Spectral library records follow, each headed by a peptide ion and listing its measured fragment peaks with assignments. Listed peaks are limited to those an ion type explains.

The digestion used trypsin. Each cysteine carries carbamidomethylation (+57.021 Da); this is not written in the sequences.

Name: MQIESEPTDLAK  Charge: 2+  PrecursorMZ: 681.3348
104.053 / 53% imm M
129.102 / 3% y1-H2O
215.139 / 3% internal IE-CO
218.150 / 6% y2
232.111 / 4% a2
243.080 / 25% b2-NH3
243.133 / 6% internal IE
260.106 / 100% b2
314.134 / 14% internal SEP
331.233 / 15% y3
373.190 / 18% b3
427.217 / 10% internal PTDL
446.258 / 4% y4
498.255 / 5% internal PTDLA
547.312 / 3% y5
606.806 / 11% y11-H2O^2
644.360 / 63% y6
773.404 / 6% y7
860.435 / 42% y8
971.464 / 13% y9-H2O
989.476 / 56% y9
1102.561 / 68% y10
How sure: confident, 99%

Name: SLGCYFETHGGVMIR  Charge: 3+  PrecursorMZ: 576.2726
110.072 / 8% imm H
120.081 / 6% imm F
136.076 / 22% imm Y
173.128 / 100% a2
175.119 / 16% y1
201.123 / 19% b2
218.059 / 17% internal GC
385.210 / 6% y7^2
632.354 / 18% y6
655.322 / 6% y11^2
655.823 / 9% y11^2+i
763.847 / 18% y13^2
769.413 / 25% y7
870.463 / 10% y8
999.502 / 9% y9
1146.570 / 7% y10
How sure: confident, 99%

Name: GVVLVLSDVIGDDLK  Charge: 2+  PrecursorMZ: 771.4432
129.102 / 24% a2
147.112 / 7% y1
157.097 / 24% b2
185.164 / 20% internal VL-CO
213.159 / 24% internal VL
256.165 / 100% b3
260.196 / 25% y2
270.180 / 8% internal VIG
341.254 / 19% a4
369.249 / 62% b4
375.223 / 6% y3
401.167 / 7% internal IGDD
440.324 / 7% a5
468.317 / 27% b5
490.250 / 5% y4
547.269 / 41% y5
660.354 / 22% y6
759.422 / 18% y7
874.444 / 18% y8
961.482 / 66% y9
1074.565 / 79% y10
1173.634 / 42% y11
1286.712 / 18% y12
How sure: confident, 99%

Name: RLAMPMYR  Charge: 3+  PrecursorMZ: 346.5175
104.053 / 26% imm M
112.087 / 3% imm R-NH3
136.076 / 10% imm Y
157.108 / 4% y1-H2O
158.092 / 5% y1-NH3
175.119 / 25% y1
201.105 / 9% internal MP-CO
229.100 / 8% internal MP
242.197 / 4% a2
253.165 / 3% b2-NH3
267.116 / 5% internal MY-CO
270.192 / 11% b2
283.641 / 16% y4^2
295.111 / 1% internal MY
313.234 / 43% a3
321.155 / 11% y2-NH3
323.218 / 2% b3-H2O
324.202 / 4% b3-NH3
338.181 / 26% y2
341.229 / 100% b3
392.162 / 3% internal PMY
444.274 / 31% a4
452.195 / 3% y3-NH3
469.222 / 38% y3
472.269 / 36% b4
549.247 / 7% y4-NH3
566.274 / 71% y4
How sure: confident, 99%